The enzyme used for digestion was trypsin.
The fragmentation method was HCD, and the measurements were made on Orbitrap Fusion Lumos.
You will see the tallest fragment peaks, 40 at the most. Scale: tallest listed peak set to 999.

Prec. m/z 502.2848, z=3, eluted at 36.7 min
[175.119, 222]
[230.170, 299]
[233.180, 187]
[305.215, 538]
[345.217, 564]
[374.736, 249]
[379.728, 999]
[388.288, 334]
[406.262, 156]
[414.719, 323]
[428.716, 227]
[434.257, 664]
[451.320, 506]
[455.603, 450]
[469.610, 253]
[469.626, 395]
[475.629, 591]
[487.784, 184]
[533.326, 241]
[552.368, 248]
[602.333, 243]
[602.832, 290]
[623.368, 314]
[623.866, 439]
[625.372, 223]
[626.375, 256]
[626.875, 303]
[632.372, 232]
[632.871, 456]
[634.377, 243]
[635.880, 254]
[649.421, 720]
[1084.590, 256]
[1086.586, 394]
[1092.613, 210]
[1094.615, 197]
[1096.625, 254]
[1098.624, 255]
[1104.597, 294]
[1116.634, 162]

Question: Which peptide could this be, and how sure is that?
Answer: (tmtpro)-EVRS(ph)PTK(tmtpro)
P(correct): 99%
Other contenders: none

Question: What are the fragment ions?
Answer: cleaved tag (305.215); b3++ (345.217); b4-H3PO4++ (379.728); a1 (406.262); b4++ (428.716); b1 (434.257); y1 (451.320); parent-H3PO4+++ (469.626); b2 (533.326); y2 (552.368); y3 (649.421)